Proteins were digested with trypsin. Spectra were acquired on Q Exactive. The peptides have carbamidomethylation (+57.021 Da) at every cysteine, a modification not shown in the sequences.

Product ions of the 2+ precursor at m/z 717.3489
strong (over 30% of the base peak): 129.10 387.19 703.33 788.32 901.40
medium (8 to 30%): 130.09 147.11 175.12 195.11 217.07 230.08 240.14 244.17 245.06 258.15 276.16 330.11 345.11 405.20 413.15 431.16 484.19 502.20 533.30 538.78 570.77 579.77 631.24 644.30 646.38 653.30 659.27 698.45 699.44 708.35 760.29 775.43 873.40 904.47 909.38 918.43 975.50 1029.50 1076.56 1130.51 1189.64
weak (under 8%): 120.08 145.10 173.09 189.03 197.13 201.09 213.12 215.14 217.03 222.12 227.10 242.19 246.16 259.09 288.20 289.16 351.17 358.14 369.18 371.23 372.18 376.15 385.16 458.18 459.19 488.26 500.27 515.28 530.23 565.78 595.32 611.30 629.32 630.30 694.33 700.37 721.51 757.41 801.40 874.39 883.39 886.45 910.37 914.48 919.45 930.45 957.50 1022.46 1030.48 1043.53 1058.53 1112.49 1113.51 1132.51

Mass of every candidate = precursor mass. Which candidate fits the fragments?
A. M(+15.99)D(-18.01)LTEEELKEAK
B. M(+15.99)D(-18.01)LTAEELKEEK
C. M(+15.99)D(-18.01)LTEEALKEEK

B, peptide M(+15.99)D(-18.01)LTAEELKEEK. Ion matches (b and y): 11 for A, 23 for B and 19 for C.

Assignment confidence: good
Peak labels: 129.10 (y(1)-18) | 788.32 (b(7)) | 901.40 (b(8)) | 387.19 (y(3)-18) | 258.15 (y(2)-18) | 975.50 (y(8)) | 276.16 (y(2)) | 579.77 (b(10)^2+) | 644.30 (b(11)^2+) | 405.20 (y(3)) | 147.11 (y(1)) | 570.77 (b(10)-18^2+) | 1076.56 (y(9)) | 245.06 (b(2)) | 904.47 (y(7)) | 533.30 (y(4)) | 659.27 (b(6)) | 646.38 (y(5)) | 1029.50 (b(9)) | 775.43 (y(6)) | 708.35 (p-18^2+) | 538.78 (y(9)^2+) | 217.07 (a(2)) | 873.40 (a(8)) | 1189.64 (y(10)) | 130.09 (y(1)-17) | 595.32 (y(10)^2+) | 259.09 (internal-EE) | 242.19 (internal-LK) | 500.27 (internal-EELK) | 515.28 (y(4)-18) | 530.23 (b(5)) | 459.19 (b(4)) | 488.26 (y(8)^2+) | 886.45 (y(7)-18) | 197.13 (internal-LT-18) | 358.14 (b(3)) | 201.09 (internal-AE) | 757.41 (y(6)-18) | 173.09 (internal-TA) | 957.50 (y(8)-18) | 883.39 (b(8)-18) | 372.18 (internal-EEL) | 145.10 (internal-TA-28) | 371.23 (internal-ELK) | 215.14 (internal-LT)